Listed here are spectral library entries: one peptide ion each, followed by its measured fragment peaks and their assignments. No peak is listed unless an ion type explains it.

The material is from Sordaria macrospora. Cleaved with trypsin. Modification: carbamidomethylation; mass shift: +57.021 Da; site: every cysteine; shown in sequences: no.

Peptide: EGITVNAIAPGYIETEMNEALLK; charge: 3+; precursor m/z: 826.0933
187.072	95	b2
203.103	56	internal-ET-CO
213.087	60	internal-ET-H2O
215.139	87	internal-IT
226.118	53	internal-APG
231.097	84	internal-ET
243.134	96	internal-IE
244.092	73	internal-NE
260.197	237	y2
299.171	100	internal-NAI
315.130	121	internal-NEA
318.144	368	internal-PGY
370.207	49	internal-NAIA
373.280	169	y3
383.191	183	b4-H2O
386.202	53	internal-TVNA
389.179	49	internal-APGY
431.229	95	internal-PGYI
444.318	210	y4
482.260	156	b5-H2O
500.270	67	b5
560.270	228	internal-PGYIE
573.359	98	y5
667.342	521	b7-H2O
685.353	200	b7
687.405	388	y6
780.430	143	b8-H2O
795.891	93	y14-NH3++
798.433	135	b8
818.444	697	y7
851.457	205	b9-H2O
869.471	236	b9
947.489	534	y8
1023.549	132	b11
1048.535	999	y9
1159.580	162	y10-H2O
1160.563	180	y10-NH3
1177.576	943	y10
1186.615	134	b12
1290.668	340	y11
1511.767	61	b15-H2O
Match probability: 99%

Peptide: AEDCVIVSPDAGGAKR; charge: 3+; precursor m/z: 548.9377
133.043	28	immonium C(cam)
157.097	20	internal-SP-CO
159.113	20	internal-VS-CO
173.092	254	a2
175.118	75	y1
185.092	34	internal-SP
185.164	185	internal-VI-CO
187.107	45	internal-VS
201.086	214	b2
213.086	63	internal-PD
213.159	155	internal-VI
227.065	20	internal-ED-H2O
232.111	74	internal-CV-CO
244.650	16	y5++
245.076	28	internal-ED
248.070	25	internal-DC-CO
260.106	75	internal-CV
276.064	164	internal-DC
284.123	179	internal-PDA
300.118	36	internal-SPD
300.191	39	internal-IVS
312.228	16	internal-VIV
316.113	93	b3
337.682	23	y7++
373.190	53	internal-CVI
375.132	178	internal-DCV
377.203	21	y8-H2O++
387.096	38	internal-EDC-H2O
405.107	19	internal-EDC
420.717	19	y9-H2O++
431.271	33	y4
448.145	17	a4
476.142	43	b4
488.216	59	internal-DCVI
488.292	147	y5
547.216	28	a5
559.330	359	y6
575.212	57	b5
585.335	28	y12++
674.358	181	y7
688.295	35	b6
771.409	999	y8
840.427	21	y9-H2O
858.441	980	y9
939.494	20	y10-H2O
957.509	477	y10
1070.596	233	y11
1169.665	21	y12
1444.727	16	y14
Match probability: 99%